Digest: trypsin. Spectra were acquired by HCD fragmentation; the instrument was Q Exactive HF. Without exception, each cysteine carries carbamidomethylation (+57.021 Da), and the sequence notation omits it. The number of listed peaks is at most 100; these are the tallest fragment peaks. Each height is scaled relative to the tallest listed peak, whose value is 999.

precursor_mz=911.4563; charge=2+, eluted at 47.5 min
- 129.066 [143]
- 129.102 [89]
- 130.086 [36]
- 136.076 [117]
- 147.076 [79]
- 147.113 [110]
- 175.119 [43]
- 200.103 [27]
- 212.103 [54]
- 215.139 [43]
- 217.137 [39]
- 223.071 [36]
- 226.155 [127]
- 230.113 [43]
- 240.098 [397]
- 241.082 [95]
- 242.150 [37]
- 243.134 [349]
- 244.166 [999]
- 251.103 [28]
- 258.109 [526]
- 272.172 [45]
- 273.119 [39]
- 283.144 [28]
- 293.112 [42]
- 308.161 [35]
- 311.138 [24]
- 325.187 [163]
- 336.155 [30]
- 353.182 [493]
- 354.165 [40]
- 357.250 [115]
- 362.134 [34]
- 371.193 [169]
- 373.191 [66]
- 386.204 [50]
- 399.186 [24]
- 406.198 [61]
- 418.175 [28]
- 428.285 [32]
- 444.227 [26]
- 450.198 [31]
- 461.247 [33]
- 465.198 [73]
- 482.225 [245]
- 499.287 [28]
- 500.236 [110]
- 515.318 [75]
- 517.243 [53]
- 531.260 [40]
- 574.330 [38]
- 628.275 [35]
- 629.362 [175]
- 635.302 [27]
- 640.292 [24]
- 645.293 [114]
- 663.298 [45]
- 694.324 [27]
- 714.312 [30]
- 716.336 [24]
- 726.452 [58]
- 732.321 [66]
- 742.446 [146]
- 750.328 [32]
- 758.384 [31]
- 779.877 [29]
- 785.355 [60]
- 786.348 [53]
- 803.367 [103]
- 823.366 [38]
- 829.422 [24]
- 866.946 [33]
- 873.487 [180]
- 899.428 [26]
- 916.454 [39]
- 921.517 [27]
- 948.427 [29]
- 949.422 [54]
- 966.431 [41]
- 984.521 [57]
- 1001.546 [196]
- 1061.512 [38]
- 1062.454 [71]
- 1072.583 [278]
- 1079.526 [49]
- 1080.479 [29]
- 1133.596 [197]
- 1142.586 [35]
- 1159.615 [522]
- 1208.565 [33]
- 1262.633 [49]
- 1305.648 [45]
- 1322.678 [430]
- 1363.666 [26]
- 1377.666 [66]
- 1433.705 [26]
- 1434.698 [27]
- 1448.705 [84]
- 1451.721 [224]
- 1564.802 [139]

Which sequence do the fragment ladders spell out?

Neutral precursor mass: 1820.898 Da, from m/z 911.4563 at charge 2+.

y series, read from the C-terminus, starting from water plus a proton (19.018):
y1 147.113: +128.095 = K
y2 244.166: +97.053 = P
y3 357.250: +113.084 = L/I
y4 428.285: +71.035 = A
y5 515.318: +87.033 = S
y6 629.362: +114.044 = N
y7 742.446: +113.084 = L/I
y8 873.487: +131.041 = M
y9 1001.546: +128.059 = Q
y10 1072.583: +71.037 = A
y11 1159.615: +87.032 = S
y12 1322.678: +163.063 = Y
y13 1451.721: +129.043 = E
y14 1564.802: +113.081 = L/I
Final y -> MH+: 257.10 = a gap that may be A + W, or C(+57.02) + P, or E + Q (this step gives no order)

Reading from the N-terminal end, the b series starts at a proton (1.007):
b2 258.109: +257.102 = a gap that may be A + W, or C(+57.02) + P, or E + Q (this step gives no order)
b3 371.193: +113.084 = L/I
b4 500.236: +129.043 = E
b5 663.298: +163.062 = Y
b6 750.328: +87.030 = S
b8 949.422: +199.094 = a gap that may be A + Q (this step gives no order)

Result: <gap 257.102>LEYSAQMLNSALPK, incomplete where a mass is shown. I and L are not distinguished.

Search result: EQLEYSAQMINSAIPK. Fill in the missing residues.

257.102 Da is EQ, whose residues add up to 257.101.
The peptide's calculated mass is 1820.898 Da.

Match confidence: 0.99
Explained peaks: y2 = 244.166; b2 = 258.109; y11 = 1159.615; b3-H2O = 353.182; y12 = 1322.678; b2-H2O = 240.098; internal-LE = 243.134; y10 = 1072.583; b4-H2O = 482.225; y13 = 1451.721; y9 = 1001.546; y8 = 873.487; y6 = 629.362; b3 = 371.193; y7 = 742.446; y14 = 1564.802; y2-H2O = 226.155; immonium Y = 136.076; y3 = 357.250; b5-H2O = 645.293; b4 = 500.236; y1 = 147.113; b2-NH3 = 241.082; y1-H2O = 129.102; y5 = 515.318; b9-H2O = 1062.454; internal-QMI = 373.191; b6-H2O = 732.321; internal-LEY = 406.198; y9-NH3 = 984.521; b8 = 949.422; internal-INSA = 386.204; b5 = 663.298; y12-NH3 = 1305.648; internal-LE-CO = 215.139; a2 = 230.113; internal-EY = 293.112; b3-NH3 = 354.165; internal-NSA = 273.119; internal-QL = 242.150; y1-NH3 = 130.086; y11-NH3 = 1142.586; b6 = 750.328; y4 = 428.285; internal-YSAQ = 450.198; internal-SAQM = 418.175; internal-YS = 251.103; a5 = 635.302; y13-NH3 = 1434.698; internal-AQ = 200.103; internal-AQMI = 444.227; y13-H2O = 1433.705